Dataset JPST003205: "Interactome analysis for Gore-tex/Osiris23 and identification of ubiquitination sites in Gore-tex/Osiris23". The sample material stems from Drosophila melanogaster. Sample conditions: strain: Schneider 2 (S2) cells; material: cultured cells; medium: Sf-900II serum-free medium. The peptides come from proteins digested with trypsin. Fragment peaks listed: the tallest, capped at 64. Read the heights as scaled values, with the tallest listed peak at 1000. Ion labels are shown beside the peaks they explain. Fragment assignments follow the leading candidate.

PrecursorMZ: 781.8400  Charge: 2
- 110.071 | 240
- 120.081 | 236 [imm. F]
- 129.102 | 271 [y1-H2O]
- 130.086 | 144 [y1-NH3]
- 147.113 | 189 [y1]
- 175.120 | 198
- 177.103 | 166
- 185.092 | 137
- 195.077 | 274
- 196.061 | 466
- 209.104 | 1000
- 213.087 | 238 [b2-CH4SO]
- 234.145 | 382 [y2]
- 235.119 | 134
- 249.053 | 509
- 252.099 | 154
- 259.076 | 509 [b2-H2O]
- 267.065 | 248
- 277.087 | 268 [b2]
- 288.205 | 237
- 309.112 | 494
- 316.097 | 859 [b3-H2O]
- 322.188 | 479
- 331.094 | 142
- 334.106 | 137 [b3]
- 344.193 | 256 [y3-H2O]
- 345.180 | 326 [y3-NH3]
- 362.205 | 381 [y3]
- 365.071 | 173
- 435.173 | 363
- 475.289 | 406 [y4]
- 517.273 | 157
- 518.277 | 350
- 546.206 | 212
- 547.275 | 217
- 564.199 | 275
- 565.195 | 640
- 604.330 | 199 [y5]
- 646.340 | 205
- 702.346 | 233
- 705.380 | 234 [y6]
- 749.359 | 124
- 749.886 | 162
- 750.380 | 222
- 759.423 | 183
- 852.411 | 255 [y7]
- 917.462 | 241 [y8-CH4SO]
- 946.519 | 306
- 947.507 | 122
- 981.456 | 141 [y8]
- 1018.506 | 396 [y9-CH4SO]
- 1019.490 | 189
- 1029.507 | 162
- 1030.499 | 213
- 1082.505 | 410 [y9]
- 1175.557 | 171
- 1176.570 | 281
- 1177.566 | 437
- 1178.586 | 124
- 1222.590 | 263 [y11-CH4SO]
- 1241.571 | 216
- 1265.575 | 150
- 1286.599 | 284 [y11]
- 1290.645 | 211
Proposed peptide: EM[Oxidation]GFTEM[Oxidation]TEIQSK (0.99)
Formula: C64H103N15O26S2
Share of listed intensity explained: 39%
Cleavages seen: 11 of 12
Organism: Drosophila melanogaster